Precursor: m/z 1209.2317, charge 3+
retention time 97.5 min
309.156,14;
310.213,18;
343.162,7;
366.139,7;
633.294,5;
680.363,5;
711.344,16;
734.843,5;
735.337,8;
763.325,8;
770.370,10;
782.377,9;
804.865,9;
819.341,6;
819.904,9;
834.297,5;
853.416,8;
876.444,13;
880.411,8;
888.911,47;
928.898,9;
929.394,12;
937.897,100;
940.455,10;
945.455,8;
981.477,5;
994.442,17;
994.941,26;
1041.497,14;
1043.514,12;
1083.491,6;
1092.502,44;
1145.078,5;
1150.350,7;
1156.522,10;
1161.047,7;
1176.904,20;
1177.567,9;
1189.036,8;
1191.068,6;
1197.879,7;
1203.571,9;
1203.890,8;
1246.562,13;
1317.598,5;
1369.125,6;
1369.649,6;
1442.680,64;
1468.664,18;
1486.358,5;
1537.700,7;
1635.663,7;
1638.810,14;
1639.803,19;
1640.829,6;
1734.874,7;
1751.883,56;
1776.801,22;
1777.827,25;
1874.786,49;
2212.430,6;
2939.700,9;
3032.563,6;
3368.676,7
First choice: DNLYEQKPEEPVPVIPAAS(ph)PTNDTSAAGSSFASR (prob. 90%)
Mods: phosphorylation on S19
Theoretical neutral mass: 3624.6621 Da
Bonds covered: 15 of 33
Taxon: Arabidopsis thaliana
Stretches of unproven order: D1-L3, Y4-Q6, K7-E10, P11-V12, P16-A18, P20-N22, G28-R34
Interpreted peaks:
309.156,14 "none";
310.213,18 "internal PVI";
343.162,7 "b3";
366.139,7 "none";
633.294,5 "none";
680.363,5 "none";
711.344,16 "y7";
734.843,5 "y15^2+";
735.337,8 "none";
763.325,8 "b6";
770.370,10 "b13^2+";
782.377,9 "y8";
804.865,9 "y17-98^2+";
819.341,6 "none";
819.904,9 "b14^2+";
834.297,5 "none";
853.416,8 "y9";
876.444,13 "b15^2+";
880.411,8 "none";
888.911,47 "y19-98^2+";
928.898,9 "y19-18^2+";
929.394,12 "y19-17^2+";
937.897,100 "y19^2+";
940.455,10 "y10";
945.455,8 "y20-98^2+";
981.477,5 "none";
994.442,17 "y20^2+";
994.941,26 "y20^2+ 13C";
1041.497,14 "y11";
1043.514,12 "y22-98^2+";
1083.491,6 "y22-18^2+";
1092.502,44 "y22^2+";
1145.078,5 "none";
1150.350,7 "none";
1156.522,10 "y12";
1161.047,7 "none";
1176.904,20 "none";
1177.567,9 "none";
1189.036,8 "none";
1191.068,6 "none";
1197.879,7 "none";
1203.571,9 "none";
1203.890,8 "none";
1246.562,13 "b10";
1317.598,5 "none";
1369.125,6 "none";
1369.649,6 "none";
1442.680,64 "b12";
1468.664,18 "y15";
1486.358,5 "none";
1537.700,7 "y16-98";
1635.663,7 "y16";
1638.810,14 "b14";
1639.803,19 "b14 13C";
1640.829,6 "none";
1734.874,7 "none";
1751.883,56 "b15";
1776.801,22 "y19-98";
1777.827,25 "none";
1874.786,49 "y19";
2212.430,6 "none";
2939.700,9 "none";
3032.563,6 "none";
3368.676,7 "none"

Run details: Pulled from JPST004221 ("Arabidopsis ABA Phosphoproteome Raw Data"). This sample is of Arabidopsis thaliana origin. Sample conditions: strain: Col-0; genotype: wild type; material: root; treatment: abscisic acid (ABA); dose: 50 µM; time: 0 min; extract: phosphopeptide enrichment (HAMMOC). The protein sample was treated with trypsin for digestion. Acquisition details: instrument Q Exactive, fragmentation HCD.